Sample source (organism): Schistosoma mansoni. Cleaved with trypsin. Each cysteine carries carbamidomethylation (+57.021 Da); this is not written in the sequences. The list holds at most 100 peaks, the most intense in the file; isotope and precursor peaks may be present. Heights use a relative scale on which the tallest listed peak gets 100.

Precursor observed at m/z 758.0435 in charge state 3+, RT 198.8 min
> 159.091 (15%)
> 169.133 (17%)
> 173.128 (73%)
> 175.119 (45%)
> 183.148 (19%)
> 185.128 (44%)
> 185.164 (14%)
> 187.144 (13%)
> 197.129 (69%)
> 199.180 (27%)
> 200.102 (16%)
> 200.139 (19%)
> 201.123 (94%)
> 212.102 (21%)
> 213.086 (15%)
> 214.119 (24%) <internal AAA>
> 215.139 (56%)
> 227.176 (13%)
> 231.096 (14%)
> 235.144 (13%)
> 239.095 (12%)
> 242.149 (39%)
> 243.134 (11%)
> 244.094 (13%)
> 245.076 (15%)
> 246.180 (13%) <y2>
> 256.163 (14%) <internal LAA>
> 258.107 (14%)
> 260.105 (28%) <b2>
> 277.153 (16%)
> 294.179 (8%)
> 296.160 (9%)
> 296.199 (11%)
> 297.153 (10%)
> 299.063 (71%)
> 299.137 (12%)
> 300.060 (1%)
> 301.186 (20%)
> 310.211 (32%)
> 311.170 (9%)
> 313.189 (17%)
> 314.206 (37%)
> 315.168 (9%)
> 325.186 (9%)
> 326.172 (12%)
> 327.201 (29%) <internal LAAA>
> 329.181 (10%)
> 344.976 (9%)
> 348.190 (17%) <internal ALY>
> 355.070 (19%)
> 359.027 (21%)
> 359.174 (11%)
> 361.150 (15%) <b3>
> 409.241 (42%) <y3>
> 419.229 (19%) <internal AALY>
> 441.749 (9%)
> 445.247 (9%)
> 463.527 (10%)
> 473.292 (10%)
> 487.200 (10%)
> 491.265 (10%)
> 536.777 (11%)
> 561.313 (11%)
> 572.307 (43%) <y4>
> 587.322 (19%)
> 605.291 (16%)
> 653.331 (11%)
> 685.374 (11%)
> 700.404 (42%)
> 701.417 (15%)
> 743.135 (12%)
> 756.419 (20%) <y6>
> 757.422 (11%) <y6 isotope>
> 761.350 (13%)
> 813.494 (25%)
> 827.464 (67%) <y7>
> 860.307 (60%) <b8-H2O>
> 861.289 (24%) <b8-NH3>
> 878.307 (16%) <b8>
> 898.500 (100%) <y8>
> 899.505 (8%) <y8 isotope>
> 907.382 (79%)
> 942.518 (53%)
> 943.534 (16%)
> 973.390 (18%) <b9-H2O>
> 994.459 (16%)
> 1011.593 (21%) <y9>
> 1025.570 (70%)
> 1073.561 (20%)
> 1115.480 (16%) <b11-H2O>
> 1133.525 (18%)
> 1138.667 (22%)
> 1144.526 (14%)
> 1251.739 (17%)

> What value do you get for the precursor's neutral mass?
2271.109 Da, i.e. (m/z − 1.00728) × 3.

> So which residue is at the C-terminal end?
It is lysine (K).

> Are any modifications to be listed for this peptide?
No, there is none to report.

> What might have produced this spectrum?
#1 MQTADEDSLAAQLAAALYYVK - very strong

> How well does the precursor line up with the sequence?
The error is -0.3 ppm relative to the theoretical m/z of 758.0437.

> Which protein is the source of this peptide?
Coatomer subunit epsilon (G4VG55), residues 160 to 180.

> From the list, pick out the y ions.
y2, y3, y4, y6, y7, y8 and y9.

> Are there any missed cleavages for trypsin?
Missed cleavages: none.